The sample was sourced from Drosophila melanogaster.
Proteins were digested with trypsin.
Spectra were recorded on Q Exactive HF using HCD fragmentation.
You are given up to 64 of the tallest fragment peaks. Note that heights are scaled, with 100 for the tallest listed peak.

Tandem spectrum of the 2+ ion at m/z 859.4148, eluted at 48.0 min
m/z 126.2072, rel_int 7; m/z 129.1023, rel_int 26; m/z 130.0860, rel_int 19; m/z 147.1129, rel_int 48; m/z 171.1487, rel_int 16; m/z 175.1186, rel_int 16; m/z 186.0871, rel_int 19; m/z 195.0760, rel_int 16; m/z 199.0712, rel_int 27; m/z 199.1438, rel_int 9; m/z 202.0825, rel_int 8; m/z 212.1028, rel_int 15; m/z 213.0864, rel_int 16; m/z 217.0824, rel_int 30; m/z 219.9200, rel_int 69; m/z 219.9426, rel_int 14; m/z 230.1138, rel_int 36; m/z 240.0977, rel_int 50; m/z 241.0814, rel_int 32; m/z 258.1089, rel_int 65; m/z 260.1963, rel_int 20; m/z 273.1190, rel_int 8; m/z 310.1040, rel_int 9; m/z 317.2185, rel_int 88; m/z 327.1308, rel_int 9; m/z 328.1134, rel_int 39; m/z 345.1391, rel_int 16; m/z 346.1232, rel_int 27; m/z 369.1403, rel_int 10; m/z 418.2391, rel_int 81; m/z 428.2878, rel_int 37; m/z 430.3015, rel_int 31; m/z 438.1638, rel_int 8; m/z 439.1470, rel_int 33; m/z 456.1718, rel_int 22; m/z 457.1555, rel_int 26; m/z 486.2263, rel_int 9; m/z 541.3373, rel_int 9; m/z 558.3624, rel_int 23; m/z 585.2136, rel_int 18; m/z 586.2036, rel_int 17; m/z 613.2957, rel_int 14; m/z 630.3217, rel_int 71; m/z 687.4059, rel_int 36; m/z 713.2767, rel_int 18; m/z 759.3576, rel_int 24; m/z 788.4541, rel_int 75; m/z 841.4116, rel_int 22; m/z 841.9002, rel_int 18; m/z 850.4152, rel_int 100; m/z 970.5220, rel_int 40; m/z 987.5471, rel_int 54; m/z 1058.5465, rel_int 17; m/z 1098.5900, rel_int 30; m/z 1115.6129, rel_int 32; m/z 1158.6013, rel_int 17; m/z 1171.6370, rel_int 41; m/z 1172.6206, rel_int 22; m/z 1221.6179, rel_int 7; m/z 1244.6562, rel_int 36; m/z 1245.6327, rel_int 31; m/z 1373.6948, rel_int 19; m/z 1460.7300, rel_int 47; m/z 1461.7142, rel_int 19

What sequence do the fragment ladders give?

A neutral mass of 1716.815 Da follows from the precursor at m/z 859.4148 with charge 2+.

y series, read from the C-terminus, beginning at water plus a proton (19.018):
y1 147.1129: +128.0951 = K
y2 260.1963: +113.0834 = L/I
y3 317.2185: +57.0222 = G
y4 430.3015: +113.0830 = L/I
y5 558.3624: +128.0609 = Q
y6 687.4059: +129.0435 = E
y7 788.4541: +101.0482 = T
y9 987.5471: +199.0930 = a mass that would fit A + Q
y10 1115.6129: +128.0658 = Q
y11 1244.6562: +129.0433 = E
y12 1373.6948: +129.0386 = E
y13 1460.7300: +87.0352 = S
Intact peptide (MH+) less the final y ion: 257.09 = a mass that would fit C(+57.02) + P, or E + Q

Series: b; read from: N-terminus; start: a proton (1.007):
b2 258.1089: +257.1016 = a mass that would fit A + W, or C(+57.02) + P, or E + Q
b3 345.1391: +87.0302 = S

The steps fix <gap 257.1016>SEEQ<gap 199.0930>TEQLGLK, where a mass stands for residues that they leave open. Any L could be I.

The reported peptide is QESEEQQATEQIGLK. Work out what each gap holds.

- QE: calculated 257.101, observed 257.1016
- QA: calculated 199.096, observed 199.0930
The peptide's calculated mass is 1716.817 Da.

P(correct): 0.99
Peak labels:
- 147.1129: y1
- 260.1963: y2
- 317.2185: y3
- 430.3015: y4
- 558.3624: y5
- 687.4059: y6
- 788.4541: y7
- 987.5471: y9
- 1115.6129: y10
- 1244.6562: y11
- 1373.6948: y12
- 1460.7300: y13
- 258.1089: b2
- 345.1391: b3
- 129.1023: y1-H2O
- 130.0860: y1-NH3
- 541.3373: y5-NH3
- 970.5220: y9-NH3
- 1098.5900: y10-NH3
- 240.0977: b2-H2O
- 241.0814: b2-NH3
- 327.1308: b3-H2O
- 328.1134: b3-NH3
- 456.1718: b4-H2O
- 457.1555: b4-NH3
- 585.2136: b5-H2O
- 586.2036: b5-NH3
- 713.2767: b6-H2O
- 230.1138: a2
- 850.4152: prec-H2O^2+
- 199.0712: ES-H2O internal
- 217.0824: ES internal
- 346.1232: ESE internal